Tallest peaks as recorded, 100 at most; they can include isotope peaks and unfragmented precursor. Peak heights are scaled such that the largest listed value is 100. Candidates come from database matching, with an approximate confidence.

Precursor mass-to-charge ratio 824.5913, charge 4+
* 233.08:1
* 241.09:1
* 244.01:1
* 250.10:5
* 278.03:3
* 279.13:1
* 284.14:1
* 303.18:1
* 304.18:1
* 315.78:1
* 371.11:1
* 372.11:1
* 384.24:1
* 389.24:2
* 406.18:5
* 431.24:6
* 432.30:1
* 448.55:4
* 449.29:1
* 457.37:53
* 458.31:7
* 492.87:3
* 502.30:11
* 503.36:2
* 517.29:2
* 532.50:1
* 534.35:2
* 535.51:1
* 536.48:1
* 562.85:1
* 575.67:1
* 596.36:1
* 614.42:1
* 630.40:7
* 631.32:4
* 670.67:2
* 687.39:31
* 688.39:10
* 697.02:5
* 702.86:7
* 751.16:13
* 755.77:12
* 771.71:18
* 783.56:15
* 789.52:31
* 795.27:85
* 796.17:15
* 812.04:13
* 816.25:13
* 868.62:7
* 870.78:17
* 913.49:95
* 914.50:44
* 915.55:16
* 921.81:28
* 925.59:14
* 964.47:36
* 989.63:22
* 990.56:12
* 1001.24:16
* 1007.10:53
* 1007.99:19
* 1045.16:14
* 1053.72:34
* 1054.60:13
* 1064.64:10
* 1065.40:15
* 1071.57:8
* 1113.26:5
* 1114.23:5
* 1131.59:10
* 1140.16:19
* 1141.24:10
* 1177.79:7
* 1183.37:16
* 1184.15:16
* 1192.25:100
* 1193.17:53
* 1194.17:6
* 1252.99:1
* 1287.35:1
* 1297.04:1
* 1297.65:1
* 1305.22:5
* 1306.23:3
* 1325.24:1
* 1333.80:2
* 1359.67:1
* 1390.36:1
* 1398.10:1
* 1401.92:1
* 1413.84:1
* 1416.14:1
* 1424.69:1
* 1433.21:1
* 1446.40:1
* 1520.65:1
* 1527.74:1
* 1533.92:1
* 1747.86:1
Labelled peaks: y4-17 = 431.24, y4-17 iso1 = 432.30, y9^2 or y5-17 = 502.30, b6 = 697.02, b7 = 812.04, y27^3 = 1045.16, b10-18 = 1113.26, b10-18 iso1 = 1114.23, y10 = 1131.59
Likeliest peptide: YDDDGMDGM[+15.9949]DNERRPHFPQFSYSASGRE (fair, 75%) / YDDDGM[+15.9949]DGMDNERRPHFPQFSYSASGRE (speculative, 15%)
Protein: RAC-gamma serine/threonine-protein kinase (Akt3, Q9WUA6) | Residues: 452-479 | Species: Mus musculus | Measured neutral mass: 3294.336 Da

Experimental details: Species listed for the study: Homo sapiens and Mus musculus. The sample: method: CID, ion trap MS/MS peak list (MaxQuant). The protein sample was treated with trypsin for digestion. The fragment scans are low resolution (about ±0.5 m/z).